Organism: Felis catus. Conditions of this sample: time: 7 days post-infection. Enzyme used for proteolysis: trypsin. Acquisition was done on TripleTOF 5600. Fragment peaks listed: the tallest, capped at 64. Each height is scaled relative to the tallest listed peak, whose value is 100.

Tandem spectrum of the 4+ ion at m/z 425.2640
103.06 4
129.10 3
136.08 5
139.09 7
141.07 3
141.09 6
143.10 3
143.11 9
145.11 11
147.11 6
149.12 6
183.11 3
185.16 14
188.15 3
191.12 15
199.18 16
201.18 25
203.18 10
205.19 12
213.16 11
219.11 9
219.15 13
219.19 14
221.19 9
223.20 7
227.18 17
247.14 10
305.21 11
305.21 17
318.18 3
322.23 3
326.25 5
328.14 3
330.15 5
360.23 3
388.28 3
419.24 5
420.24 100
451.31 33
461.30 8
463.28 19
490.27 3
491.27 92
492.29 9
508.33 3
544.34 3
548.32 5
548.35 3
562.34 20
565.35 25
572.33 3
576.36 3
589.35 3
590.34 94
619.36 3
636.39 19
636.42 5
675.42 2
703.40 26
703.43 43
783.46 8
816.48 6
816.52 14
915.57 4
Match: [iTRAQ8plex]-DAVLLVFANK[iTRAQ8plex]
Chance of being right: 0.99
Elemental formula: C65[13C]14H132N18[15N]2O20; Precursor error: -4.0 ppm; Bonds covered: 9 of 9; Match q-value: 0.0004; Measured neutral mass: 1697.027 Da
Explained peaks:
mz,ion
420.24,b1
590.34,b3
491.27,b2
703.43,b4
451.31,y1
565.35,y2
562.34,a3
636.39,y3
463.28,a2
816.52,b5
305.21,whole tag
783.46,y4
548.32,y2-NH3
915.57,b6
572.33,b3-H2O
619.36,y3-NH3
360.23,internal-LVF